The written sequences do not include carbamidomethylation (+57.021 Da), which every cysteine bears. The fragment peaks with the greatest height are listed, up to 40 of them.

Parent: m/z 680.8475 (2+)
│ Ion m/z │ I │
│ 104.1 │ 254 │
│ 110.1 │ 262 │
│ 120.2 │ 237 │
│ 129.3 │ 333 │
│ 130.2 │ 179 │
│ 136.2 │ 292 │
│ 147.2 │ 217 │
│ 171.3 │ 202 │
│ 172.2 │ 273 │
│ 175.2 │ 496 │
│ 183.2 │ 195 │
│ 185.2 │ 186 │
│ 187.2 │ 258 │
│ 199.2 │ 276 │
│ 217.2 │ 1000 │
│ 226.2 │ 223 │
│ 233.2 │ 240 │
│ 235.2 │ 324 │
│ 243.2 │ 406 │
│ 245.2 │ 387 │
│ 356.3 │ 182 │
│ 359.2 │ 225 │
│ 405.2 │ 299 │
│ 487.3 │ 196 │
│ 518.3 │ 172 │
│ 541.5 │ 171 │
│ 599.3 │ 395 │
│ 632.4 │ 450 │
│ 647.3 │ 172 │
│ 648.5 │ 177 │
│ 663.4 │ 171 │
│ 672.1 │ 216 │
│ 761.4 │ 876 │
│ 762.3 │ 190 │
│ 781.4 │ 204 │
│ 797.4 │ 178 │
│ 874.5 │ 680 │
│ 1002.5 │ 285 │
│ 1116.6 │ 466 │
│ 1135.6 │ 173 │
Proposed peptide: MLNQLENLTER
Confidence: 99%
PTMs: none; Formula: C56H97N17O20S; Theoretical neutral mass: 1359.6816 Da; Mass error: -0.9 ppm; Share of listed intensity explained: 49%; Measured neutral mass: 1359.680 Da; Stretches of unproven order: M1-L2, T9-E10
Peak annotations: 175.2 (y1+), 217.2 (a2+), 245.2 (b2+), 359.2 (b3+), 405.2 (y3+), 487.3 (b4+), 518.3 (y4+), 632.4 (y5+), 672.1 (precursor-H2O++), 761.4 (y6+), 762.3 (y6+ isotope), 874.5 (y7+), 1002.5 (y8+), 1116.6 (y9+)

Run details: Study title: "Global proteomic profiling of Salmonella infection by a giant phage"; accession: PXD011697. Sample conditions: organism: Salmonella enterica serovar Typhimurium; material: cells; medium: M9CA medium with glucose. Proteins were subjected to digestion with trypsin. Spectrometer: Orbitrap Fusion Lumos. MS2 resolution: low (0.5 m/z tolerance).